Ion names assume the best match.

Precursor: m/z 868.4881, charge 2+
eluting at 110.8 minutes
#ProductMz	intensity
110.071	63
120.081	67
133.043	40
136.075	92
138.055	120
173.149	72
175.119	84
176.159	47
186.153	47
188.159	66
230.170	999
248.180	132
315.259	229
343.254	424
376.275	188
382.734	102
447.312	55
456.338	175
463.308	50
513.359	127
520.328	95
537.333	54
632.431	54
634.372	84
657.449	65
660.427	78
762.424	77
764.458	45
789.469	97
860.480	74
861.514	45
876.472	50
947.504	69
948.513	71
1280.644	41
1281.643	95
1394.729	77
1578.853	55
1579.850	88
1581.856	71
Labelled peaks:
m/z 230.170: whole tag
m/z 343.254: b1
m/z 315.259: a1
m/z 376.275: y1
m/z 456.338: b2
m/z 513.359: b3
m/z 789.469: b5
m/z 520.328: y3
m/z 634.372: y4
m/z 660.427: b4
m/z 762.424: y6
m/z 948.513: y8 isotope
m/z 947.504: y8
m/z 120.081: imm F
m/z 632.431: a4
m/z 463.308: y2
m/z 876.472: y7
m/z 1280.644: y11
Possible sequences:
- (tmt)-LLGFEANGANGSK(tmt) (99%)
Mods: a TMT 6/10/11-plex tag on the N-terminus and a TMT 6/10/11-plex tag on K13; Molecular formula: C71[13C]8H128N18[15N]2O23; Calculated monoisotopic mass: 1734.9670 Da; Precursor mass error: -3.1 ppm; Share of listed intensity explained: 65%; Cleavages seen: 11 of 12; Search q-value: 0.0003; Taxon: Mus musculus

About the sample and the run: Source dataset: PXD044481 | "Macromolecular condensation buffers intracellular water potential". The sample was obtained from Mus musculus. The sample: material: primary lung fibroblasts; tmt channels: control, hypoosmotic, hyperosmotic, low temperature, high temperature (duplicates) mixed in one run. Protein cleavage by trypsin. Mass spectrometer Q Exactive, fragmentation HCD.